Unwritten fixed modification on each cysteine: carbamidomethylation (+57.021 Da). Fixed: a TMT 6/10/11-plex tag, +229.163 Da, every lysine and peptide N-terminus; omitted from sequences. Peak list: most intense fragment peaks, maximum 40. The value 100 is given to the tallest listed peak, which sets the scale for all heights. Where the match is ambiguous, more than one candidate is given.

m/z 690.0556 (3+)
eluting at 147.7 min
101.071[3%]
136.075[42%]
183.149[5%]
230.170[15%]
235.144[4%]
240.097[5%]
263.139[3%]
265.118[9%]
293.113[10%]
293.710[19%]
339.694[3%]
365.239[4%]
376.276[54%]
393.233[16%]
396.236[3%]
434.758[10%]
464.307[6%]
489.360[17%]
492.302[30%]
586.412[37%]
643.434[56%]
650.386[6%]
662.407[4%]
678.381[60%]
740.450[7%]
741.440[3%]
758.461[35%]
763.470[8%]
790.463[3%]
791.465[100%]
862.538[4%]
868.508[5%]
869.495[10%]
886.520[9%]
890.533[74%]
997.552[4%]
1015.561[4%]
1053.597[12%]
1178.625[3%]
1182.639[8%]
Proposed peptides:
1. YVWLVYEQN[Deamidated]GPLK (confidence 99%)
Mods: deamidation on N9; Mass error: +0.2 ppm; Matched intensity: 94%; Bonds covered: 12 of 12; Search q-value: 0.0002; Protein match: Phosphatidylethanolamine-binding protein 1 (PEBP1, A0ABI7Z938); Location: 163-175; Organism: Felis catus; Precursor neutral mass: 2067.145 Da
Peak annotations:
  376.28 y1
  489.36 y2
  586.41 y3
  293.71 y3^2+
  643.43 y4
  758.46 y5
  886.52 y6
  1015.56 y7
  1178.63 y8
  393.23 b1
  492.30 b2
  678.38 b3
  791.47 b4
  890.53 b5
  1053.60 b6
  1182.64 b7
  741.44 y5-NH3
  869.50 y6-NH3
  997.55 y7-H2O
  365.24 a1
  464.31 a2
  650.39 a3
  763.47 a4
  862.54 a5
  235.14 internal VY-CO
  263.14 internal VY
  265.12 internal YE-CO
  293.11 internal YE
  101.07 imm Q
  136.08 imm Y
  230.17 tag ion

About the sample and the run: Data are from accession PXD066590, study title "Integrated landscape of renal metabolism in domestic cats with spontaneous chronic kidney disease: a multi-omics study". Sample: Felis catus. Experimental condition: material: kidney medulla. Protease for the digest: trypsin. Measured on Orbitrap Fusion Lumos.